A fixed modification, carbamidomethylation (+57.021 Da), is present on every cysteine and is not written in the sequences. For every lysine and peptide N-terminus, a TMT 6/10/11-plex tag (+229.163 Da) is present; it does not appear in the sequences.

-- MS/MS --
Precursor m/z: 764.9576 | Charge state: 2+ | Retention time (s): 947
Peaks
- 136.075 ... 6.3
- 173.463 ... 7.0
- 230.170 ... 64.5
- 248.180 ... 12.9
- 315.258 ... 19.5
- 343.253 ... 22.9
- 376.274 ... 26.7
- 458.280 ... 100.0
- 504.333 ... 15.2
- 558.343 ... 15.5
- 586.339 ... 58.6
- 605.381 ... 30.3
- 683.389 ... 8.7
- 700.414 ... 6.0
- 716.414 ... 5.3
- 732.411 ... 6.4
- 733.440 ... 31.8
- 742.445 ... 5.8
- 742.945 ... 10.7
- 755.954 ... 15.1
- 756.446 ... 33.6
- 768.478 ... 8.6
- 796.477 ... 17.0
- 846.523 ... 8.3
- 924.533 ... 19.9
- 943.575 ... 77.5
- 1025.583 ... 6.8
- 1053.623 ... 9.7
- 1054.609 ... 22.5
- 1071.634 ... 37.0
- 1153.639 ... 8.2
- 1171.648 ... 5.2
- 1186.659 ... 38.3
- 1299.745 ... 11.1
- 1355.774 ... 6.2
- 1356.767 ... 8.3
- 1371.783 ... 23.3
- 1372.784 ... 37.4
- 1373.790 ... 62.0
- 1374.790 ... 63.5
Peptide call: IDQPIQTQK (confidence 0.99)
Modifications: only the fixed ones; Calculated monoisotopic mass: 1527.9026 Da; Share of listed intensity explained: 72%; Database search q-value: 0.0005; Observed mass: 1527.901 Da; Order not fixed by the main ion series: none
Peak assignments: 230.170 is cleaved tag; 315.258 is a1; 343.253 is b1; 376.274 is y1; 458.280 is b2; 504.333 is y2; 558.343 is a3; 586.339 is b3; 605.381 is y3; 683.389 is b4; 716.414 is y4-NH3; 733.440 is y4; 755.954 is parent-H2O^2; 756.446 is parent-NH3^2; 768.478 is a5; 796.477 is b5; 846.523 is y5; 924.533 is b6; 943.575 is y6; 1025.583 is b7; 1053.623 is y7-H2O; 1054.609 is y7-NH3; 1071.634 is y7; 1153.639 is b8; 1186.659 is y8

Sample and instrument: Taxonomy: Thermochaetoides thermophila. Conditions of this sample: strain: CGMCC 3.17990; material: mycelium; medium: CCM medium; time: 3 days growth; temperature: 30, 50 and 55 °C mixed in one TMT set; fraction: 5. Peptides were generated by digestion with trypsin. Instrument: Q Exactive Plus, HCD.